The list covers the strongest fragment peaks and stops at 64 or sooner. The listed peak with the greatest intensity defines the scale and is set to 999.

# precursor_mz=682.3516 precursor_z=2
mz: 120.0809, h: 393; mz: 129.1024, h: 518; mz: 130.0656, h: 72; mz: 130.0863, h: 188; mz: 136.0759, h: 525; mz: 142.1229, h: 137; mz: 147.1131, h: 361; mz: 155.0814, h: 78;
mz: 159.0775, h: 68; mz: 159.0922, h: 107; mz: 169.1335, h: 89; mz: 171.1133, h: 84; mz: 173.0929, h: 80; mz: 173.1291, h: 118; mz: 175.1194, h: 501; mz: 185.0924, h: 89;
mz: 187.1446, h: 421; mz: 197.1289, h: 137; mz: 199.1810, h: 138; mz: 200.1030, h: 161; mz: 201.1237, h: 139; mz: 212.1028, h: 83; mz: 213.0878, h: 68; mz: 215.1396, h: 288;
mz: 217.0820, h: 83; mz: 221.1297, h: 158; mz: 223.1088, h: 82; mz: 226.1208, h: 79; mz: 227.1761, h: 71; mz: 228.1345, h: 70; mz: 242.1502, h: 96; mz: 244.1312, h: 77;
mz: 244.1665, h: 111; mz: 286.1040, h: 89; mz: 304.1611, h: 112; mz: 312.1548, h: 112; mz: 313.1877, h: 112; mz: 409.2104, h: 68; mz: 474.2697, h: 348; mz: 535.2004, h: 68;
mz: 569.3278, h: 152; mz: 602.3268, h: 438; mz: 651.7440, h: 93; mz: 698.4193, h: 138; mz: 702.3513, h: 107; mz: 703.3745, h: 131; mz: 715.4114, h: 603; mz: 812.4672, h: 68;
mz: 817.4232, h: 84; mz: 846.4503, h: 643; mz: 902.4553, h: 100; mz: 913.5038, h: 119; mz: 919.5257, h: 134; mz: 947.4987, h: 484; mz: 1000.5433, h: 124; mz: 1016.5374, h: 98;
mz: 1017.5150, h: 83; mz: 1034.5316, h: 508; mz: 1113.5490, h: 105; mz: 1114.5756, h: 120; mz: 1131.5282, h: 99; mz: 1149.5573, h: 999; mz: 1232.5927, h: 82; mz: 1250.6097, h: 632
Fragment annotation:
  175.1194 y1 +R
  304.1611 y2 +E
  474.2697 y4 +AV
  602.3268 y5 +Q
  715.4114 y6 +L
  846.4503 y7 +M
  947.4987 y8 +T
  1034.5316 y9 +S
  1149.5573 y10 +D
  1250.6097 y11 +T
  215.1396 b2 +IT
  1017.5150 y9-NH3
  1232.5927 y11-H2O
  197.1289 b2-H2O
  312.1548 b3-H2O
  187.1446 a2
  171.1133 int AV
  200.1030 int QA
  217.0820 int TD
  242.1502 int LQ
  313.1877 int LQA
First choice: ITDSTMLQAVER - confident, 99%
Modifications: none | Calculated mass: 1362.6813 Da | Precursor mass error: +5.4 ppm | Intensity explained: 54% | Backbone bonds with an ion: 10 of 11 | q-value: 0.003 | Neutral mass: 1362.689 Da | Peptide ends: one end was not made by the enzyme | Stretches of unproven order: A9-V10

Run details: Recorded for this sample: organism: Pseudodiploria strigosa; material: coral nubbin (tissue with skeleton). Proteolysis: trypsin. MS used: Orbitrap Fusion Lumos.